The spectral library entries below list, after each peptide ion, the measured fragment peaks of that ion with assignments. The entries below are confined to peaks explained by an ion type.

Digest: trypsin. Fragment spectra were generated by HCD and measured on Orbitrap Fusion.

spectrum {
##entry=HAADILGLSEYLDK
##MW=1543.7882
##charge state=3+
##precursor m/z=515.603
peak_mz	I	ion
130.086	0.316	y1-NH3
136.076	0.614	imm(Y)
147.112	0.679	y1
209.103	0.287	b2
262.139	0.270	y2
395.167	0.561	b4
480.256	0.304	a5
508.251	1.000	b5
538.286	0.306	y4
678.357	0.489	b7
754.360	0.627	y6
924.465	0.529	y8
}
Conf.: 0.99